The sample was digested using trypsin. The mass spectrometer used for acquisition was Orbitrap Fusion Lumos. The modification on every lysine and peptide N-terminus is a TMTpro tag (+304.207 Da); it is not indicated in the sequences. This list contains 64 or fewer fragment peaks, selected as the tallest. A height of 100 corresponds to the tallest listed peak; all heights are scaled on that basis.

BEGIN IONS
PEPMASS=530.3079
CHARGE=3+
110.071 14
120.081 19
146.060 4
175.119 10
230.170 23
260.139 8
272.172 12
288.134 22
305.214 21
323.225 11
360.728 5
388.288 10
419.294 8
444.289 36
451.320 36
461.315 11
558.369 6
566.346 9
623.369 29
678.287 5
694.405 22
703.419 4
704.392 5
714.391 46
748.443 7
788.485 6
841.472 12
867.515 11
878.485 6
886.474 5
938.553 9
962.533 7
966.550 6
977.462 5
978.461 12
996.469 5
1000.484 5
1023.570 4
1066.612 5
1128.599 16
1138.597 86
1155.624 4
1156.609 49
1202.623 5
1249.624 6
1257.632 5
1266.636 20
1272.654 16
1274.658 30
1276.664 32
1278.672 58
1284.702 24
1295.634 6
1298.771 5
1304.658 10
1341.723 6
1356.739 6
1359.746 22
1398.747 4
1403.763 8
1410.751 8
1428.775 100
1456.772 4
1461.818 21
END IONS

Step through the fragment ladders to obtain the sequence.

The precursor has m/z 530.3079 and charge 3+, which gives a neutral mass of 1587.902 Da.

y ions: C-terminus first, starting mass water plus a proton (19.018):
y1 451.320: +432.302 = K(+304.21)
y2 566.346: +115.026 = D
y3 623.369: +57.023 = G
y4 694.405: +71.036 = A
y5 841.472: +147.067 = F
y7 1128.599: +287.127 = a mass that would fit M + R, or T + W
Remainder from the last y ion to MH+: 460.31 = R with the terminal +304.21

The b ions, taken from the N-terminus, build up from a proton (1.007):
b1 461.315: +460.308 = R with the terminal +304.21
b2 558.369: +97.054 = P
b3 748.443: +190.074 = W(+3.99)
b5 966.550: +218.107 = a mass that would fit A + F
b6 1023.570: +57.020 = G
b7 1138.597: +115.027 = D
Beyond the last b ion, up to the whole peptide (MH+, less water): 432.30 = K(+304.21)

RPW[Trp->Kynurenin]FAGDK matches; calculated mass 1587.902 Da.

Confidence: 90%
Peak identities: Imm-F (120.081), tag ion (305.214), y1 (451.320), b1 (461.315), b2 (558.369), y2 (566.346), y3 (623.369), internal-PW[Trp->Kynurenin]FAGD (678.287), y4 (694.405), b3 (748.443), y5 (841.472), b4-NH3 (878.485), a5 (938.553), b5 (966.550), b6 (1023.570), y7 (1128.599), b7 (1138.597)